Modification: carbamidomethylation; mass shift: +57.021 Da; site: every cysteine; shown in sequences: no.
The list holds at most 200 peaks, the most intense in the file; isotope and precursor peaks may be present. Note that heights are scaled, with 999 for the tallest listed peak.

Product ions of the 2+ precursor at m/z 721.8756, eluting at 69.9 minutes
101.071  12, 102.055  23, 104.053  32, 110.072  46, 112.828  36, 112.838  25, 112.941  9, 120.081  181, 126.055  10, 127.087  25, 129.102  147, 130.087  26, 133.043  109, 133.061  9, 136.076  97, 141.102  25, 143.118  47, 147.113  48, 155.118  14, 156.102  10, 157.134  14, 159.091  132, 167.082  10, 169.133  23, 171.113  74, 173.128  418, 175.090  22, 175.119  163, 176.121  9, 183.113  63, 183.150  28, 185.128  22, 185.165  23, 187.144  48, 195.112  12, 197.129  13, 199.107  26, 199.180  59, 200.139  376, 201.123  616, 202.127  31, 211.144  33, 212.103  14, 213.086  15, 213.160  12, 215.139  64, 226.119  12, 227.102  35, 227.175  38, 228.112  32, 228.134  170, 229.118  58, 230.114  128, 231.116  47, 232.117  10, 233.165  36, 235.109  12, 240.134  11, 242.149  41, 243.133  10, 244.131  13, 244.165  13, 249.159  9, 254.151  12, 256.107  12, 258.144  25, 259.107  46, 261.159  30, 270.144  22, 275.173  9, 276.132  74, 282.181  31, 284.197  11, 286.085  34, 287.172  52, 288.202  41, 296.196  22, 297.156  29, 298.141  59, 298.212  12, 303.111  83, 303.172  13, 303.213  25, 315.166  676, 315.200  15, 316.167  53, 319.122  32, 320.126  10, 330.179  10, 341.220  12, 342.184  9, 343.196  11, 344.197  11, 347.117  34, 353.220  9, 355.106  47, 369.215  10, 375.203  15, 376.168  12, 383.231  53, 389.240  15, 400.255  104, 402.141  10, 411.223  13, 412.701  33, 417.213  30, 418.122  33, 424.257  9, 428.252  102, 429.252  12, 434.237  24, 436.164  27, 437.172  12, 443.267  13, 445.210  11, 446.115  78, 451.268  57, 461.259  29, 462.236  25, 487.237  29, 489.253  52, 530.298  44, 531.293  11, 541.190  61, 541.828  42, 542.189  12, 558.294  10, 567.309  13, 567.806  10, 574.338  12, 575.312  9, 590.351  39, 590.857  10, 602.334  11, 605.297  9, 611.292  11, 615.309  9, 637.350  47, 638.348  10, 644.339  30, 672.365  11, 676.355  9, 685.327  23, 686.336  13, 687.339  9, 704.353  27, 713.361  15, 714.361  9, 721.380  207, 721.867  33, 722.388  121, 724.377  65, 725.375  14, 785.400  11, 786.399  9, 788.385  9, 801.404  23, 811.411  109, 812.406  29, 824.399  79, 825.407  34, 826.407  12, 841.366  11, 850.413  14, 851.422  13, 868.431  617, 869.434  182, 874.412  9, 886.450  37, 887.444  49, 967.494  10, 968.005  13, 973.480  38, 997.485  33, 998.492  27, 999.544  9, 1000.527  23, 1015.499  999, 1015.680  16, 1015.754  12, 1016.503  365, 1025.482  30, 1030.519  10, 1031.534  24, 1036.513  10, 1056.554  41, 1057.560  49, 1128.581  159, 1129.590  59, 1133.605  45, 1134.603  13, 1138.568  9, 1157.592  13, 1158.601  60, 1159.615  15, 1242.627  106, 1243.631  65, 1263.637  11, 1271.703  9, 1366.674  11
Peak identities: {"175.12": "y1", "288.20": "y2", "451.27": "y3", "637.35": "y4", "724.38": "y5", "811.41": "y6", "868.43": "y7", "1015.50": "y8", "1128.58": "y9", "1242.63": "y10", "201.12": "b2", "315.17": "b3", "428.25": "b4", "434.24": "y3-NH3", "850.41": "y7-H2O", "997.49": "y8-H2O", "183.11": "b2-H2O", "297.16": "b3-H2O", "298.14": "b3-NH3", "411.22": "b4-NH3", "558.29": "b5-NH3", "615.31": "b6-NH3", "788.39": "b8-H2O", "173.13": "a2", "287.17": "a3", "400.26": "a4", "713.36": "precursor-NH3(2+)", "200.14": "internal LN-CO", "228.13": "internal LN", "233.17": "internal IF-CO", "261.16": "internal IF", "341.22": "internal LNI", "375.20": "internal NIF", "120.08": "imm. F", "136.08": "imm. Y", "159.09": "imm. W", "176.12": "y1 M+1", "202.13": "b2 M+1", "316.17": "b3 M+1", "429.25": "b4 M+1", "725.38": "y5 M+1", "851.42": "y7-H2O M+1", "869.43": "y7 M+1", "998.49": "y8-H2O M+1", "1016.50": "y8 M+1", "1129.59": "y9 M+1", "1243.63": "y10 M+1"}
Assignment: SLNIFGSSWYIR
Confidence: very high
Elemental formula: C68H99N17O18 | Error: +0.9 ppm | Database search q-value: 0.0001 | Protein: V-type proton ATPase subunit a (PSYICH_LOCUS12920, A0A9P0GIT6) | Species: Psylliodes chrysocephalus | Neutral mass: 1441.737 Da | Residues the ladder does not order: S1-L2

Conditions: The sample analysed here came from Psylliodes chrysocephalus. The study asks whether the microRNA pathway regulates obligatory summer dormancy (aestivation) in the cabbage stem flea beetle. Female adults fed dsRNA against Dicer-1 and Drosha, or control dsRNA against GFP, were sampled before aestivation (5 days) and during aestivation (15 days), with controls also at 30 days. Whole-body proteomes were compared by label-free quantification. Sample details: material: whole body, adult females (pool of 4). Digested with trypsin. The instrument in this experiment was Q Exactive; ions were fragmented by HCD.